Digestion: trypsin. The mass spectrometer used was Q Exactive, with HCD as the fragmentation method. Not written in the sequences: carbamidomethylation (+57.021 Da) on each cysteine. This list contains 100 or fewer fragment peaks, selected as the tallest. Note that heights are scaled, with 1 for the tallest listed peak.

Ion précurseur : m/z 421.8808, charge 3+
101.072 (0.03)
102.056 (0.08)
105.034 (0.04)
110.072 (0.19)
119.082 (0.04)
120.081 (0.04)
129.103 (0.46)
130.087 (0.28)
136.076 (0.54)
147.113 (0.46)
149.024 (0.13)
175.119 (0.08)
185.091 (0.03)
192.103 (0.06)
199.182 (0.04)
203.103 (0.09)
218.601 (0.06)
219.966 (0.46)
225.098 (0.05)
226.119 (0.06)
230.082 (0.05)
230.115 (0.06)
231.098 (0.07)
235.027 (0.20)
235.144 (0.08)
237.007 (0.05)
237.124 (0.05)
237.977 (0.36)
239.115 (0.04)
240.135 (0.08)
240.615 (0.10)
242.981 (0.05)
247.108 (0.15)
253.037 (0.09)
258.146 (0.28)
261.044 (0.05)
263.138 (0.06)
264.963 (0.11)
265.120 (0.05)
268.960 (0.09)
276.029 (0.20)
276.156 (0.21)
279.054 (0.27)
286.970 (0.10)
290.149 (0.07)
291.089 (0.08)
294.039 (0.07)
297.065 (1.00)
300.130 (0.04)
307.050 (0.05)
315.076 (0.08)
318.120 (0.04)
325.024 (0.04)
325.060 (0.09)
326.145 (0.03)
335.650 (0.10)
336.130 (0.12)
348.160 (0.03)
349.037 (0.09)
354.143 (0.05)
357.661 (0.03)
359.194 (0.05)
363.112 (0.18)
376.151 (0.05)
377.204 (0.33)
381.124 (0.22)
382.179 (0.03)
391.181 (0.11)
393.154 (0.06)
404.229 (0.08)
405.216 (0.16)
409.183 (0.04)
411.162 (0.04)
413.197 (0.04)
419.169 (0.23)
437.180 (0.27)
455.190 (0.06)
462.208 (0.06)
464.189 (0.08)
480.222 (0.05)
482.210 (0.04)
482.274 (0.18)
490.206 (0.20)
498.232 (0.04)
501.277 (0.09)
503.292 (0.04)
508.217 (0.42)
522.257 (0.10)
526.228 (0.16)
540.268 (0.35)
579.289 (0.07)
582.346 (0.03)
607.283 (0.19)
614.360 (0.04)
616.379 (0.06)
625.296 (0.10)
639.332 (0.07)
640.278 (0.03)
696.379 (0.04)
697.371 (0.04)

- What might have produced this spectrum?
  ESHTAVVYTEK [0.99]

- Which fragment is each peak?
  a1: 102.056
immonium H: 110.072
y1-H2O: 129.103
y1-NH3: 130.087
immonium Y: 136.076
y1: 147.113
y2-H2O: 258.146
y2: 276.156
a3: 326.145
b3-H2O: 336.130
b3: 354.143
y3-H2O: 359.194
y3: 377.204
b4-H2O: 437.180
b4: 455.190
a5: 498.232
b5-H2O: 508.217
y4-H2O: 522.257
b5: 526.228
y4: 540.268
b6-H2O: 607.283
b6: 625.296
y5: 639.332